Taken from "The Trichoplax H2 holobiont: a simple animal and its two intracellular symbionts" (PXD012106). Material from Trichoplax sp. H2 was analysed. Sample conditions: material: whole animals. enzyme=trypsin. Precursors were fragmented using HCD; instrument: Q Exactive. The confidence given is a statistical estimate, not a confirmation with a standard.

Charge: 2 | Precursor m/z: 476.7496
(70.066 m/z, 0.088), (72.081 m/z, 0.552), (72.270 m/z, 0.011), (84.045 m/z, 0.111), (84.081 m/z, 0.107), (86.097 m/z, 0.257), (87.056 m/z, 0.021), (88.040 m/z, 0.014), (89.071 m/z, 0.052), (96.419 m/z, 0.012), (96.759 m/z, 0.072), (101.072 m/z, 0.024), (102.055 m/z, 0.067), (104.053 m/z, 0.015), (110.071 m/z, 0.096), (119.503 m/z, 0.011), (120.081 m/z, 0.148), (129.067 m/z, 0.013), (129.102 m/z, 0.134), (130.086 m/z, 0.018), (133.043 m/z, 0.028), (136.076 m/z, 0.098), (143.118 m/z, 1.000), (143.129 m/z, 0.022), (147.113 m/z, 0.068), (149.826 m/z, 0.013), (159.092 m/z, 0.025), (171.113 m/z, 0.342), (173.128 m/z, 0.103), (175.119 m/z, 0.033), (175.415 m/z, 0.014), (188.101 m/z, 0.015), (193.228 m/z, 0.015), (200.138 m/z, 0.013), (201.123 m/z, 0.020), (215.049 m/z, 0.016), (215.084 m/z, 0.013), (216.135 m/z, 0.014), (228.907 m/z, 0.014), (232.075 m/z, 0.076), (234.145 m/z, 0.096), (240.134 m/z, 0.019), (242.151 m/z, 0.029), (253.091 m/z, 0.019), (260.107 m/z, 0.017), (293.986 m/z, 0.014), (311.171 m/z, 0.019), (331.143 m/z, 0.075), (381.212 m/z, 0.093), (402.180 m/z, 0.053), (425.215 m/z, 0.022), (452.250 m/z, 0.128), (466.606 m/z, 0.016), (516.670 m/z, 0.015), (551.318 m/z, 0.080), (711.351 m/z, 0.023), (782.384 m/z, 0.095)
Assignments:
  147.113 y1
  234.145 y2
  381.212 y3
  452.250 y4
  551.318 y5
  711.351 y6
  782.384 y7
  171.113 b2
  242.151 b3
  402.180 b4
  129.102 y1-H2O
  130.086 y1-NH3
  216.135 y2-H2O
  143.118 a2
  232.075 AC(cam) internal
  260.107 C(cam)V internal
  331.143 VAC(cam) internal
  72.081 imm V
  84.081 imm K-NH3
  120.081 imm F
  133.043 imm C(cam)
Likeliest peptide: AVAC(cam)VAFSK [0.99]
Modifications: carbamidomethylation on C4 | Formula: C42H69N11O12S | Calculated mass: 951.4848 Da | Precursor error: -0.1 ppm